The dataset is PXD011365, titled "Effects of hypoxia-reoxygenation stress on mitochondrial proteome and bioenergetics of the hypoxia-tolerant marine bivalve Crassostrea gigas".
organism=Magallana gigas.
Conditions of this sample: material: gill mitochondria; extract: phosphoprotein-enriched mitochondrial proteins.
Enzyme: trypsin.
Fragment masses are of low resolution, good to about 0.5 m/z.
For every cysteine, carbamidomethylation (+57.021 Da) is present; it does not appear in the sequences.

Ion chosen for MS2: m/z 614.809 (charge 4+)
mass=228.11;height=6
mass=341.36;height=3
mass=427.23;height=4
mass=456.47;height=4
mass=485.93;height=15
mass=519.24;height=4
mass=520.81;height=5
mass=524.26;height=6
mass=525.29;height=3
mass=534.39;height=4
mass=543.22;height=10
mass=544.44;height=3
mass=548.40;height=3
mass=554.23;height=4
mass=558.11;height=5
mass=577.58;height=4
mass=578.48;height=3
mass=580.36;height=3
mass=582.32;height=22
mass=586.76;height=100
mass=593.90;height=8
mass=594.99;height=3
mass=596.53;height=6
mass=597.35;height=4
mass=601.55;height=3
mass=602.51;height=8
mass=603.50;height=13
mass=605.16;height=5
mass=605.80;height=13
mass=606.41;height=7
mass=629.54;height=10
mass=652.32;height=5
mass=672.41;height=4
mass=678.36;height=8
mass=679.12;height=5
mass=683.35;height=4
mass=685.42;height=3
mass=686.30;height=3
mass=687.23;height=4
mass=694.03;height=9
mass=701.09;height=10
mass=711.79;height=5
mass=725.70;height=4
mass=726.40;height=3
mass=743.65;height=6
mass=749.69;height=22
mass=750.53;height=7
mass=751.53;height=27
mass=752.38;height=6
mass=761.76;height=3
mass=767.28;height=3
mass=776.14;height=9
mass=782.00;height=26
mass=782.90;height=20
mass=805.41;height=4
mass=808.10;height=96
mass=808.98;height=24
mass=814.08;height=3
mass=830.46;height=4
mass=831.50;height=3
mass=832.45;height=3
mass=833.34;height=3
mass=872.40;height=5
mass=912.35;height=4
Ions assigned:
y5: 683.35
y6 +F: 830.46
y12++: 701.09
y15+++ +EEV: 586.76
y19+++: 749.69
y20+++ +P: 782.00
b11++ or y16+++: 629.54
y6 isotope: 831.50
ID: IPNVFKEEVSNNPGTFEELHR [0.99]
Molecular formula: C109H166N30O35 | Calculated mass: 2455.2132 Da | Matched intensity: 28% | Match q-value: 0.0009